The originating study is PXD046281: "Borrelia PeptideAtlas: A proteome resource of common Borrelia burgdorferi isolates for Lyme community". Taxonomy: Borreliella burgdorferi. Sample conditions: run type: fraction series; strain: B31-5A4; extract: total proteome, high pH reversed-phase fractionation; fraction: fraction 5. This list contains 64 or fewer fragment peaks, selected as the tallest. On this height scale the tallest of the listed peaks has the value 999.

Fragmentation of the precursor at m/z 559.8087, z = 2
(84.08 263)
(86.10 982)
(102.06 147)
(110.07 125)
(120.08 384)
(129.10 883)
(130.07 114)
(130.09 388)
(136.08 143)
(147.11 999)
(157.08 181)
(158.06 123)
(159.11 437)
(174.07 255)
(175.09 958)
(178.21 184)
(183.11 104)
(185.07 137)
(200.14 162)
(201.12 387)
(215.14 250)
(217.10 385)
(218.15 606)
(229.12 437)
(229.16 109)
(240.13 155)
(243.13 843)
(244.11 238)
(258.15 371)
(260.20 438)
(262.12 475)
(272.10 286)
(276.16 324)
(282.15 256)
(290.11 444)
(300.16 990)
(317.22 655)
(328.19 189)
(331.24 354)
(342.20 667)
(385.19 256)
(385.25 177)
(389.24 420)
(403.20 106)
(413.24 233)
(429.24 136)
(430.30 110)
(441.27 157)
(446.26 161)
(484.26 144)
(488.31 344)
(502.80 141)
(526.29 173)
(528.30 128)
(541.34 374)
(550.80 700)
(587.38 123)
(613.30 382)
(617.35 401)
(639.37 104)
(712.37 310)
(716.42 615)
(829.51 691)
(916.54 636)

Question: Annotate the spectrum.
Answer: y1 (147.11), y2 (276.16), y3 (389.24), y4 (488.31), y5 (617.35), y6 (716.42), y7 (829.51), y8 (916.54), b2 (290.11), b3 (403.20), y1-H2O (129.10), y1-NH3 (130.09), y2-H2O (258.15), b2-H2O (272.10), b3-H2O (385.19), b4-H2O (484.26), b5-H2O (613.30), b6-H2O (712.37), a1 (175.09), a2 (262.12), p-H2O(2+) (550.80), int(SL-H2O) (183.11), int(SL) (201.12), int(LE-CO) (215.14), int(VE) (229.12), int(LE) (243.13), int(VEV) (328.19), int(LVE) (342.20), int(SLVE) (429.24), int(LVEV) (441.27), Imm-K-NH3 (84.08), Imm-L/I (86.10), Imm-E (102.06)

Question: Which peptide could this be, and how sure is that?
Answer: W(ox)SLVEVLEK 99%

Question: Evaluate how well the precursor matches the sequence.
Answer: Error +0.8 ppm vs. calculated m/z 559.8082.

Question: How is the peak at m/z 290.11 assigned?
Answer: What appears at m/z 290.11 is b2, namely the first 2 residues (WS), charge 1+.

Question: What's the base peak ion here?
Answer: The peak at m/z 147.11 is assigned to y1, which represents the last residue (K), charge 1+.

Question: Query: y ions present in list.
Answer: y1, y2, y3, y4, y5, y6, y7 and y8.